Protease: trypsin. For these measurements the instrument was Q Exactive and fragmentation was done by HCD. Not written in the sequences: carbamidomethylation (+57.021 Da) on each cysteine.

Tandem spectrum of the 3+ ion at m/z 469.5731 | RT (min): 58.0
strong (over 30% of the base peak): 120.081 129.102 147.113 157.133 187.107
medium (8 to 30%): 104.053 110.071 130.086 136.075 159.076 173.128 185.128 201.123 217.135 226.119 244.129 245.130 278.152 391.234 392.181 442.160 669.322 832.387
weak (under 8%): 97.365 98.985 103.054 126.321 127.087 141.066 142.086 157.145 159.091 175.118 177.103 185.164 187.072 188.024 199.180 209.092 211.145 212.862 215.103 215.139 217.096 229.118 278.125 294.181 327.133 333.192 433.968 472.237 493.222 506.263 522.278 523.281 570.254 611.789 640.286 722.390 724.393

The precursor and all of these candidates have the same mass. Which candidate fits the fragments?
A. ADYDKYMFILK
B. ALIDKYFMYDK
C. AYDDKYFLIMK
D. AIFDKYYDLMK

AIFDKYYDLMK, choice D. Matched fragment ions of the b and y series: 2 for A, 3 for B, 3 for C and 8 for D.

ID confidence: confident, 99%
Labelled peaks: 147.113 = y1, 278.152 = y2, 391.234 = y3, 506.263 = y4, 669.322 = y5, 832.387 = y6, 611.789 = y9++, 185.128 = b2, 129.102 = y1-H2O, 130.086 = y1-NH3, 472.237 = y7-NH3++, 157.133 = a2, 201.123 = int(DL-CO), 217.135 = int(LM-CO), 229.118 = int(DL), 244.129 = int(DK), 245.130 = int(LM), 327.133 = int(YY), 392.181 = int(YDL), 442.160 = int(YYD), 570.254 = int(DKYY), 104.053 = M immonium, 120.081 = F immonium, 136.075 = Y immonium